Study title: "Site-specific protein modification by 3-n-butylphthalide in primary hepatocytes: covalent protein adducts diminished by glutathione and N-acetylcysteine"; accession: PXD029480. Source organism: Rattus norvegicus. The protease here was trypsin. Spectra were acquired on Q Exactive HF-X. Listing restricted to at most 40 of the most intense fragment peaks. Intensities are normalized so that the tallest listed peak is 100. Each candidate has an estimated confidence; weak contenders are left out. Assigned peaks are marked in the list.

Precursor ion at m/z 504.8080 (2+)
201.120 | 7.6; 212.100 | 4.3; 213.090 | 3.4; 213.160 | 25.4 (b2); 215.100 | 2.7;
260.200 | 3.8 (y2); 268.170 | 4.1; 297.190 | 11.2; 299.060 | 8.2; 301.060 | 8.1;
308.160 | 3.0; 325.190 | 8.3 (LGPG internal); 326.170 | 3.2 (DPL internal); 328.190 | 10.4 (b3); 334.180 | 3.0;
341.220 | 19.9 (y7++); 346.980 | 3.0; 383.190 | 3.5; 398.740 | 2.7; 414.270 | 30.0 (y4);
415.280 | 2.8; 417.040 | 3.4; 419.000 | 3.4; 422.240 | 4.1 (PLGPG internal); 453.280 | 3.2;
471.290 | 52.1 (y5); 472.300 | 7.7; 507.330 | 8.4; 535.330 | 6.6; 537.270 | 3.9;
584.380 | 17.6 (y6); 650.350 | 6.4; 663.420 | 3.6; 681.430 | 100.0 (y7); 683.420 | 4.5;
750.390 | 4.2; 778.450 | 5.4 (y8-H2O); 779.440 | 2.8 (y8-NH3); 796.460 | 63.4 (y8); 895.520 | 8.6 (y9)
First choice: LVDPLGPGIK
Estimated confidence: 0.99
Calculated monoisotopic mass: 1007.6015 Da
Precursor error: -0.1 ppm
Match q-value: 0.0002
Organism: Rattus norvegicus
Order not fixed by the main ion series: P7-G8, I9-K10